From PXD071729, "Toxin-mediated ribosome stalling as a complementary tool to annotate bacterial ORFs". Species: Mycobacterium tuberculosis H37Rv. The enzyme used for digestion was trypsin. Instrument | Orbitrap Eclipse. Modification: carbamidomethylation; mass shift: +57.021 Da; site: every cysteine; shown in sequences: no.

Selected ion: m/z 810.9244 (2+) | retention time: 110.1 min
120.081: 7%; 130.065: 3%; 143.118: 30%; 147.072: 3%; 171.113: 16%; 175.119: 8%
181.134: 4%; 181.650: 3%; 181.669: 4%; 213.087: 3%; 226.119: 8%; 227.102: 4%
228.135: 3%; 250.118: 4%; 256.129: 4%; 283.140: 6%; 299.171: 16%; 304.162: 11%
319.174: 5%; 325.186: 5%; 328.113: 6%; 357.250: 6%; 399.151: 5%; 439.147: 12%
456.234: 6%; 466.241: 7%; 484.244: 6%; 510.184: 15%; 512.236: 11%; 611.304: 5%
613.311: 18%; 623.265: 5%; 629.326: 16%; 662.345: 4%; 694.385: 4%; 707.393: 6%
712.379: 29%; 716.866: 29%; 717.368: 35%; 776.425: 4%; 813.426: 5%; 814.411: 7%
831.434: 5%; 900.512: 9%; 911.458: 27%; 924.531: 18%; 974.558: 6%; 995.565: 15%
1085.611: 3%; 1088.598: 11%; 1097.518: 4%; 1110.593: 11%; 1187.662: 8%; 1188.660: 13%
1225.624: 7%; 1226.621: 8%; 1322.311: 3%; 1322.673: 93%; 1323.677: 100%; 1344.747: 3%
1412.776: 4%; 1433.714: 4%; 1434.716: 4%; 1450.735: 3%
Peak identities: y1 (175.12), y3 (319.17), y4 (466.24), y5 (613.31), y6 (712.38), y8 (924.53), y9 (995.57), y10 (1110.59), y11 (1225.62), y12 (1322.67), y13 (1450.74), b2 (171.11), b3 (299.17), y13-NH3 (1433.71), y13-H2O++ (716.87), a2 (143.12), internal PD (213.09), internal QP (226.12), internal VQ (228.14), internal VQP (325.19), internal PDD (328.11), internal PDDA (399.15), internal PDDAL (512.24), internal PDDALV (611.30), imm. F (120.08), y13-H2O++ isotope (717.37), y11 isotope (1226.62), y12 isotope (1323.68), y13-NH3 isotope (1434.72)
Call: AVQPDDALVVFFGSR [confident]
Elemental formula: C74H113N19O22
Theoretical neutral mass: 1619.8308 Da
Bond coverage: 11 of 14
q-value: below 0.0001
Observed mass: 1619.834 Da